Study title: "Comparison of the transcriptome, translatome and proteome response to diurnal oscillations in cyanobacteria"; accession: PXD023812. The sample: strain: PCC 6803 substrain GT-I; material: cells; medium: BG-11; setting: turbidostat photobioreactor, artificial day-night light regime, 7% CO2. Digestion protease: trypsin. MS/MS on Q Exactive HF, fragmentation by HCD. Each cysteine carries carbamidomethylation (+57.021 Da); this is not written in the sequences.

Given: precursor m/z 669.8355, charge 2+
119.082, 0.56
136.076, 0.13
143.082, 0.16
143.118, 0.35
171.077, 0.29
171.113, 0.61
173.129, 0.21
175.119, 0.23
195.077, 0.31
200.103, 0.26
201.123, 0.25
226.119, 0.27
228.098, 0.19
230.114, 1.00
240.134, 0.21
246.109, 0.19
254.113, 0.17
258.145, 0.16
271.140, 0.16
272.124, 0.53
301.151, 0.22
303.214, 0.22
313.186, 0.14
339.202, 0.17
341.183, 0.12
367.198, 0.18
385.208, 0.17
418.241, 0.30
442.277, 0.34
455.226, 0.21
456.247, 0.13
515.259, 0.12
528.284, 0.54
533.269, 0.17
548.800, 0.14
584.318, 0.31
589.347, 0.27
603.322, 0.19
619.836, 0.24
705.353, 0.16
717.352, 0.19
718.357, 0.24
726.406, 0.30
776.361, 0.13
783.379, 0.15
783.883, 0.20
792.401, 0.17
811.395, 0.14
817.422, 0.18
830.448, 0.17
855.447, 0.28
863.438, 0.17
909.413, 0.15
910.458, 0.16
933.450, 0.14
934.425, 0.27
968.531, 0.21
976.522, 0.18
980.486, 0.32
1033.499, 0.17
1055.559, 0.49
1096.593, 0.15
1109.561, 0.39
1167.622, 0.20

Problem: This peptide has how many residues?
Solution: 12 residues long.

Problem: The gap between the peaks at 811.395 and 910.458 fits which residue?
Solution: Gap of 99.063 observed, consistent with residue mass 99.068 for valine (V).

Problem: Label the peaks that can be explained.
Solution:
  455.226 y4
  811.395 y7
  910.458 y8
  1109.561 y10
  230.114 b2
  301.151 b3
  528.284 b5
  603.322 b11^2+

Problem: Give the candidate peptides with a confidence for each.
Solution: TQAQVDQLHALD
Match confidence: secure

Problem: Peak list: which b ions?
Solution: b2, b3, b5 and b11.

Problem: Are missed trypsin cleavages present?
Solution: It has none.

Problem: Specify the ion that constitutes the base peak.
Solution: That's b2 at m/z 230.114, in other words the first 2 residues (TQ), charge 1+.